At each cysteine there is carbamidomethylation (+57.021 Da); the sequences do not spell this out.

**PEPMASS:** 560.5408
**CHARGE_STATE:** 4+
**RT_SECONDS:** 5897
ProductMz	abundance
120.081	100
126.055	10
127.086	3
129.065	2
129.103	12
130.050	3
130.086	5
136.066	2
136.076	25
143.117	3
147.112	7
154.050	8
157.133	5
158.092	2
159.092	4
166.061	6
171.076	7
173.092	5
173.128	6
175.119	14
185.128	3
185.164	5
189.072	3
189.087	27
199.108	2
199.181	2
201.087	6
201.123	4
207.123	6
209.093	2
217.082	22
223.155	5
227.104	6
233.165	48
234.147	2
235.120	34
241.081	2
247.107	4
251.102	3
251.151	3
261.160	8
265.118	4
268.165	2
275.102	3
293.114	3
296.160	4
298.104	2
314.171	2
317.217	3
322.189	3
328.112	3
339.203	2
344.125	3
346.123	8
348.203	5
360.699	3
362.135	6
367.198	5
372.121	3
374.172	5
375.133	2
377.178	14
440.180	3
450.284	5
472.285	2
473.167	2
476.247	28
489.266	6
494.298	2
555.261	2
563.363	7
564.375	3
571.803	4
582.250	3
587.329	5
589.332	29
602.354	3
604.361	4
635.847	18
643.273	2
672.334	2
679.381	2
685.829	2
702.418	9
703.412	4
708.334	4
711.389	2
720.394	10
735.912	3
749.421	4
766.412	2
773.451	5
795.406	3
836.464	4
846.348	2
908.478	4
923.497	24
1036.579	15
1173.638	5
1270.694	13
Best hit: FISEEYSIPHISTGDIFRK
Estimated probability: 0.99
Calculated monoisotopic mass: 2238.1321 Da | Precursor error: +0.9 ppm | Bond coverage: 10 of 18 | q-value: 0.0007
Marked peaks: {"147.112": "y1", "450.284": "y3", "563.363": "y4", "836.464": "y7", "923.497": "y8", "1036.579": "y9", "1173.638": "y10", "587.329": "y10^2", "1270.694": "y11", "635.847": "y11^2", "735.912": "y13^2", "261.160": "b2", "129.103": "y1-H2O", "130.086": "y1-NH3", "233.165": "a2", "328.112": "internal SEE-H2O", "346.123": "internal SEE", "348.203": "internal IPH", "120.081": "imm. F", "136.076": "imm. Y"}

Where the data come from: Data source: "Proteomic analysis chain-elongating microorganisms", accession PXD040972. Digest: trypsin. The spectra come from Q Exactive, and fragmentation was by HCD.